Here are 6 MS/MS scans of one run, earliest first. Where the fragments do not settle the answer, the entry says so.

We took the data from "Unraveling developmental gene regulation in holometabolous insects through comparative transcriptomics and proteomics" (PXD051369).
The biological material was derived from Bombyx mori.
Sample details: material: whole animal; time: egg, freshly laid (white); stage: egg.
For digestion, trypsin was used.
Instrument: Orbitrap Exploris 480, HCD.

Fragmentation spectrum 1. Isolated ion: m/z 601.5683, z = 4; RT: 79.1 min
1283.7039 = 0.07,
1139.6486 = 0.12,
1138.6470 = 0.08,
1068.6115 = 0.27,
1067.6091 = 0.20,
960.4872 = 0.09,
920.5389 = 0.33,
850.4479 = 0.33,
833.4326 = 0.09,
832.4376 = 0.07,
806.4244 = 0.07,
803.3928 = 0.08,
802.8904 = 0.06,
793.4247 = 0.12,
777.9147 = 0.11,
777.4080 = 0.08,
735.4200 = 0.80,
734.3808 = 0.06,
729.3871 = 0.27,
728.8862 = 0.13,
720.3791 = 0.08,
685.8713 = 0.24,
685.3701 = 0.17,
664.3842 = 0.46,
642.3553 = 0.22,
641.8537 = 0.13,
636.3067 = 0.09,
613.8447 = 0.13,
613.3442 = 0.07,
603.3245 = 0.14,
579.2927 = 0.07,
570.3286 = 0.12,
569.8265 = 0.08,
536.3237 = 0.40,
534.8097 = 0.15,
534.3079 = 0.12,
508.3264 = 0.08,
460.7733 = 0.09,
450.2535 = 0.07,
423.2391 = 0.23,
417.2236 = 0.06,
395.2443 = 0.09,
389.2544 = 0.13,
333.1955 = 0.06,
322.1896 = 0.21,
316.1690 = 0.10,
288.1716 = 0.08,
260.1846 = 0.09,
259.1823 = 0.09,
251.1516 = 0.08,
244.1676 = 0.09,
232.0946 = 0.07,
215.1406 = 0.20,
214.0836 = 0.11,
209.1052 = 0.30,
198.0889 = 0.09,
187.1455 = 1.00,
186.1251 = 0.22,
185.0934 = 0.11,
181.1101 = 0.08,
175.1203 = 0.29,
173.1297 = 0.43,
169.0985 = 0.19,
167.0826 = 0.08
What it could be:
1. TLAHLQEGPSSGSAFK(+57.02)AQFTIR (75%)
Precursor neutral mass: 2402.244 Da
Ion assignments:
| m/z | ion |
|---|---|
| 167.0826 | PS-H2O internal |
| 175.1203 | y1 |
| 181.1101 | AH-CO internal |
| 185.0934 | PS internal |
| 186.1251 | y3-H2O^2 |
| 187.1455 | a2 |
| 209.1052 | AH internal |
| 214.0836 | SSG-H2O internal |
| 215.1406 | b2 |
| 232.0946 | SSG internal |
| 251.1516 | HL internal |
| 322.1896 | LAH internal |
| 333.1955 | FK(+57.02) internal |
| 389.2544 | y3 |
| 395.2443 | a4 |
| 423.2391 | b4 |
| 460.7733 | y7^2 |
| 508.3264 | a5 |
| 534.3079 | y8^2 |
| 534.8097 | y8^2 13C |
| 536.3237 | b5 |
| 569.8265 | y9^2 |
| 570.3286 | y9^2 13C |
| 613.3442 | y10^2 |
| 641.8537 | y11^2 |
| 664.3842 | b6 |
| 685.3701 | y12^2 |
| 685.8713 | y12^2 13C |
| 720.3791 | y13-NH3^2 |
| 728.8862 | y13^2 |
| 735.4200 | y6 |
| 777.4080 | y14^2 |
| 777.9147 | y14^2 13C |
| 793.4247 | b7 |
| 832.4376 | b8-H2O |
| 850.4479 | b8 |
| 920.5389 | y7 |
| 1067.6091 | y8 |
| 1068.6115 | y8 13C |
| 1138.6470 | y9 |
| 1139.6486 | y9 13C |

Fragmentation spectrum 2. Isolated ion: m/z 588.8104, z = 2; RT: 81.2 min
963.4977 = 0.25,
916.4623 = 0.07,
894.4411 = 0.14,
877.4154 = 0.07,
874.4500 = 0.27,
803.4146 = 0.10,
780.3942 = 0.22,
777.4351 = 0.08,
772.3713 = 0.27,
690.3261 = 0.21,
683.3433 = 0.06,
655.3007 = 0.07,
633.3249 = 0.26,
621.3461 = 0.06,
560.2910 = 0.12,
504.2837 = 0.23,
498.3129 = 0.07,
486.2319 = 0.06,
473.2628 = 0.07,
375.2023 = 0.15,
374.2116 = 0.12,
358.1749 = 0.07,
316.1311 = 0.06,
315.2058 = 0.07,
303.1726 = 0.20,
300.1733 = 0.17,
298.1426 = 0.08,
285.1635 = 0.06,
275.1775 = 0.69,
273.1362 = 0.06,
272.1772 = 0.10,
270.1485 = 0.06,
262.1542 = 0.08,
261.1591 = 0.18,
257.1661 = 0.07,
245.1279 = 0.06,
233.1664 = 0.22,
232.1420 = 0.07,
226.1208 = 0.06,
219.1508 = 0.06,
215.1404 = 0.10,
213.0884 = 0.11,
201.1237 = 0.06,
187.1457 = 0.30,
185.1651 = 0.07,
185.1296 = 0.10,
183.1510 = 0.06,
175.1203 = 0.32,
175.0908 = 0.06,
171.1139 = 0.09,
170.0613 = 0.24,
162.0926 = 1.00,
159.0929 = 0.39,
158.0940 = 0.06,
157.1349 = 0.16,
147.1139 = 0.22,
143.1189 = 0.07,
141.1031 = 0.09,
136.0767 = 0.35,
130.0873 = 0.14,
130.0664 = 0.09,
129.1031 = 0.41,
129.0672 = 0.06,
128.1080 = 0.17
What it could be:
1. (+42.01)-FIALWENNK (80%)
Precursor neutral mass: 1175.606 Da
Ion assignments:
| m/z | ion |
|---|---|
| 129.1031 | y1-H2O |
| 130.0873 | y1-NH3 |
| 147.1139 | y1 |
| 159.0929 | immonium W |
| 162.0926 | a1 |
| 261.1591 | y2 |
| 275.1775 | a2 |
| 285.1635 | b2-H2O |
| 303.1726 | b2 |
| 358.1749 | y3-NH3 |
| 374.2116 | b3 |
| 375.2023 | y3 |
| 486.2319 | y4-H2O |
| 690.3261 | y5 |
| 803.4146 | y6 |
| 874.4500 | y7 |
| 916.4623 | b7 |

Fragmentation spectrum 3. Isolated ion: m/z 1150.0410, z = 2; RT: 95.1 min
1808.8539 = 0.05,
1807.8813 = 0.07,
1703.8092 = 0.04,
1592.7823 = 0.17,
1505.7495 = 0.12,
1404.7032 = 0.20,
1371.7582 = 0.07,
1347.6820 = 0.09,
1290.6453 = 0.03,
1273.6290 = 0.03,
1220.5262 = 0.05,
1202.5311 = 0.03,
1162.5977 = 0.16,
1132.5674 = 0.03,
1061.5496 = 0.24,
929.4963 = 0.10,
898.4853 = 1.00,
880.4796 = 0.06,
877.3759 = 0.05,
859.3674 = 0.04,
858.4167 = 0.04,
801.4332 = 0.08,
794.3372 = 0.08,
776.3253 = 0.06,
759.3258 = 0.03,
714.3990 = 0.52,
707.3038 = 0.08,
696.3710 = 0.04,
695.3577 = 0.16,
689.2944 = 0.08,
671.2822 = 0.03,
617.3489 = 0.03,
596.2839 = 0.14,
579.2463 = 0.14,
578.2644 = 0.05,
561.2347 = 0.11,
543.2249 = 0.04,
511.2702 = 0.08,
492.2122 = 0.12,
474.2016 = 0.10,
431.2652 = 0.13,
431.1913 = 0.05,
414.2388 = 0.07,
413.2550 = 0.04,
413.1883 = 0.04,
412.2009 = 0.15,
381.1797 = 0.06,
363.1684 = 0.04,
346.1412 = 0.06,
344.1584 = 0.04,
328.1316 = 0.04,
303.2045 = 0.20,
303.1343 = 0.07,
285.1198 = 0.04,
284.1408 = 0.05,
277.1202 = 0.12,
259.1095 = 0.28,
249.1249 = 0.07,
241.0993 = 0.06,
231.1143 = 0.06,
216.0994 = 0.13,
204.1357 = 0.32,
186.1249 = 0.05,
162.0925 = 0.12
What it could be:
1. (+42.01)-FSSQSQSTGGQTYPSPWQVGK (75%)
Precursor neutral mass: 2298.067 Da
Ion assignments:
| m/z | ion |
|---|---|
| 162.0925 | a1 |
| 186.1249 | y2-H2O |
| 204.1357 | y2 |
| 216.0994 | SQ internal |
| 249.1249 | a2 |
| 259.1095 | b2-H2O |
| 277.1202 | b2 |
| 284.1408 | PW internal |
| 285.1198 | SSQ-H2O internal |
| 303.1343 | SSQ internal |
| 303.2045 | y3 |
| 344.1584 | QSQ internal |
| 346.1412 | b3-H2O |
| 412.2009 | PWQ internal |
| 413.2550 | y4-H2O |
| 414.2388 | y4-NH3 |
| 431.1913 | SQSQ internal |
| 431.2652 | y4 |
| 474.2016 | b4-H2O |
| 492.2122 | b4 |
| 511.2702 | PWQV internal |
| 561.2347 | b5-H2O |
| 579.2463 | b5 |
| 596.2839 | PSPWQ internal |
| 617.3489 | y5 |
| 689.2944 | b6-H2O |
| 695.3577 | PSPWQV internal |
| 707.3038 | b6 |
| 714.3990 | y6 |
| 776.3253 | b7-H2O |
| 794.3372 | b7 |
| 801.4332 | y7 |
| 877.3759 | b8-H2O |
| 880.4796 | y8-H2O |
| 898.4853 | y8 |
| 1061.5496 | y9 |
| 1162.5977 | y10 |
| 1220.5262 | b12-H2O |
| 1273.6290 | y11-NH3 |
| 1347.6820 | y12 |
| 1404.7032 | y13 |
| 1505.7495 | y14 |
| 1592.7823 | y15 |
| 1703.8092 | y16-NH3 |
| 1807.8813 | y17 |

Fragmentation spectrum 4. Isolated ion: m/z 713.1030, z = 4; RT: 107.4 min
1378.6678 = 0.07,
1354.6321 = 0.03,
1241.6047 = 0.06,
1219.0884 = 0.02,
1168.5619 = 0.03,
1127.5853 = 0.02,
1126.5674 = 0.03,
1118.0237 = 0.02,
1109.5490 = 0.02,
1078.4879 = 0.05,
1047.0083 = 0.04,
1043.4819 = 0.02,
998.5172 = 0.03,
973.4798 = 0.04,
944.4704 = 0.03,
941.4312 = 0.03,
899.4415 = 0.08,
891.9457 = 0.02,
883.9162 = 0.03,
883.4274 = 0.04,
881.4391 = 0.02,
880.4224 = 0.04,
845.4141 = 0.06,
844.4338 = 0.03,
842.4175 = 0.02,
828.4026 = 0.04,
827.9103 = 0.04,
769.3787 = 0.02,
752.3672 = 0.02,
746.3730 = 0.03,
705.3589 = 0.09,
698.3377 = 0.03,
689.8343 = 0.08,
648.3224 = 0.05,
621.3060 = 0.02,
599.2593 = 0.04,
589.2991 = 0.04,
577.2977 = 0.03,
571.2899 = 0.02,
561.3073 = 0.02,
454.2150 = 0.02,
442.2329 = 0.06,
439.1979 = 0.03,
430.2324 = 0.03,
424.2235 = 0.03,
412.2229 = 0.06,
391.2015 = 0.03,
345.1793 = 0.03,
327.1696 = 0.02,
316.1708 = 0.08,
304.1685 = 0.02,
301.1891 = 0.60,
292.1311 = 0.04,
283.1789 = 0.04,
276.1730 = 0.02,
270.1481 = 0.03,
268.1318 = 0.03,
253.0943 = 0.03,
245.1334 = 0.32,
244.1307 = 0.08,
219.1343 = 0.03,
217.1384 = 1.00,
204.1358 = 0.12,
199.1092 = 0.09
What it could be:
1. MIAPTSK(+27.99)FYQYIHDQVGHGAFEPGK (85%)
2. MIAPTS(+27.99)KFYQYIHDQVGHGAFEPGK (5%)
The doubt is over which residue is modified.
Modified residues: formylation on K7 | Mass error: +6.5 ppm | Precursor neutral mass: 2848.383 Da | Residues whose order the peaks leave open: M1-I2, S6-K7, G19-A20, G24-K25
Ion assignments under the best match:
| m/z | ion |
|---|---|
| 199.1092 | PT internal |
| 204.1358 | y2 |
| 217.1384 | a2 |
| 244.1307 | SK(+27.99) internal |
| 245.1334 | b2 |
| 253.0943 | HD internal |
| 270.1481 | APT internal |
| 276.1730 | K(+27.99)F-CO internal |
| 283.1789 | y3-H2O |
| 292.1311 | YQ internal |
| 301.1891 | y3 |
| 304.1685 | K(+27.99)F internal |
| 316.1708 | b3 |
| 327.1696 | TSK(+27.99)-H2O internal |
| 345.1793 | TSK(+27.99) internal |
| 391.2015 | SK(+27.99)F internal |
| 412.2229 | y4-H2O |
| 430.2324 | y4 |
| 439.1979 | FYQ internal |
| 442.2329 | PTSK(+27.99) internal |
| 577.2977 | y5 |
| 589.2991 | b10-H2O^2 |
| 621.3060 | y12^2 |
| 689.8343 | y13^2 |
| 698.3377 | y18^3 |
| 705.3589 | y7 |
| 746.3730 | y14^2 |
| 752.3672 | PTSK(+27.99)FY internal |
| 827.9103 | y15^2 |
| 842.4175 | y8 |
| 845.4141 | y22^3 |
| 881.4391 | y9-H2O |
| 883.4274 | y16-NH3^2 |
| 891.9457 | y16^2 |
| 899.4415 | y9 |
| 973.4798 | y17^2 |
| 998.5172 | y10 |
| 1047.0083 | y18^2 |
| 1109.5490 | y11-NH3 |
| 1126.5674 | y11 |
| 1168.5619 | y20^2 |
| 1219.0884 | y21^2 |
| 1241.6047 | y12 |
| 1378.6678 | y13 |

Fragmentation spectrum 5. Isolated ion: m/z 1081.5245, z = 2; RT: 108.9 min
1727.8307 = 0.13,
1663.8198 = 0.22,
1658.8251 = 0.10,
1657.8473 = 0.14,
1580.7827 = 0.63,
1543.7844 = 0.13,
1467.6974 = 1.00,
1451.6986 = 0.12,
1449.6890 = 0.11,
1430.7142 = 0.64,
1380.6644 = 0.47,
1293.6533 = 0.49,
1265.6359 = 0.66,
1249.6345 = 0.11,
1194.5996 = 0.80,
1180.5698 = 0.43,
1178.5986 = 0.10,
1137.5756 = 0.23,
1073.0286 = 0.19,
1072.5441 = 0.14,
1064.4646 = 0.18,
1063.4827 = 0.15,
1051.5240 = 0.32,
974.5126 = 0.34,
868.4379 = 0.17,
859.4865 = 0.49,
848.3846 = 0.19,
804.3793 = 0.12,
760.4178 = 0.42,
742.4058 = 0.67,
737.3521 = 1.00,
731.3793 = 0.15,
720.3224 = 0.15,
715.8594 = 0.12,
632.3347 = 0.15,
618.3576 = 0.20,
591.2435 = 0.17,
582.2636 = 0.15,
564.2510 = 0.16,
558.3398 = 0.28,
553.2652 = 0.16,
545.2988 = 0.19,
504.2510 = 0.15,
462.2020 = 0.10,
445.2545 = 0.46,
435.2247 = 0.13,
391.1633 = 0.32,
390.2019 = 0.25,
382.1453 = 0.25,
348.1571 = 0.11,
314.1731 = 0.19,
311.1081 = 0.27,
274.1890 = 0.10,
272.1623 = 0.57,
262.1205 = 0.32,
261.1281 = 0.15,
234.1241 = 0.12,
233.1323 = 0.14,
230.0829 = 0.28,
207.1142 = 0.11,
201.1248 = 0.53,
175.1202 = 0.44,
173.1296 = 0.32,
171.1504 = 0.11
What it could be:
1. SLAYM(+15.99)LSDAGYDVW(+15.99)LGNVR (90%)
Modified residues: oxidation on M5 and oxidation on W14 | Mass error: +9.0 ppm | Precursor neutral mass: 2161.034 Da | Residues whose order the peaks leave open: S1-L2, G16-N17
Ion assignments:
| m/z | ion |
|---|---|
| 173.1296 | a2 |
| 175.1202 | y1 |
| 201.1248 | b2 |
| 233.1323 | M(+15.99)L-CO internal |
| 261.1281 | M(+15.99)L internal |
| 272.1623 | b3 |
| 274.1890 | y2 |
| 311.1081 | YM(+15.99) internal |
| 382.1453 | AYM(+15.99) internal |
| 435.2247 | b4 |
| 445.2545 | y4 |
| 558.3398 | y5 |
| 564.2510 | b5-H2O |
| 582.2636 | b5 |
| 760.4178 | y6 |
| 859.4865 | y7 |
| 974.5126 | y8 |
| 1137.5756 | y9 |
| 1194.5996 | y10 |
| 1265.6359 | y11 |
| 1380.6644 | y12 |
| 1449.6890 | y13-H2O |
| 1467.6974 | y13 |
| 1580.7827 | y14 |
| 1663.8198 | y15-CH4SO |
| 1727.8307 | y15 |

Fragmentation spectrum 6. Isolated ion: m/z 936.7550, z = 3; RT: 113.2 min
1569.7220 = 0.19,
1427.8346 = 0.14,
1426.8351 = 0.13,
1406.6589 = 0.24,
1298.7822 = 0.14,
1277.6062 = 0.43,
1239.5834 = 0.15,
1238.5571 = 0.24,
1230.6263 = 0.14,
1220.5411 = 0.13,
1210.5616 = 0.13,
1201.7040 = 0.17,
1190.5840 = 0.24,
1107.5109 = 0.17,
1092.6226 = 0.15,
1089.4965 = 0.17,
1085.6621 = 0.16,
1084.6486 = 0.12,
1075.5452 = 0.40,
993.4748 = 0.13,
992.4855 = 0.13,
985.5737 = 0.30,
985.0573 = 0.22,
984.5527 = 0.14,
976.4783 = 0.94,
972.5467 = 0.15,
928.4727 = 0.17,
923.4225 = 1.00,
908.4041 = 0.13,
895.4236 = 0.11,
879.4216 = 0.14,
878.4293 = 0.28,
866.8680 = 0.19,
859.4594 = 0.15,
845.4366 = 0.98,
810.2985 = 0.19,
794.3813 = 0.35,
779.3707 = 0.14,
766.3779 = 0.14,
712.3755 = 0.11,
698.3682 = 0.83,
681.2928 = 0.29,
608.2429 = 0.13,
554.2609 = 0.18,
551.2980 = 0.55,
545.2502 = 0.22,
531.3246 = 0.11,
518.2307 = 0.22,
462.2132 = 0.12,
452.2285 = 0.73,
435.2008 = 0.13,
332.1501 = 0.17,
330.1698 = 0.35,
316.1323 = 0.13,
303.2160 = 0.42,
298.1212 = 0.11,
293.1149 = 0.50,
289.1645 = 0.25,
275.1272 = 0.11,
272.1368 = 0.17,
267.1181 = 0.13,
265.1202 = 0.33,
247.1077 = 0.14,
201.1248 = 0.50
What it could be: no reliable match
Precursor neutral mass: 2807.243 Da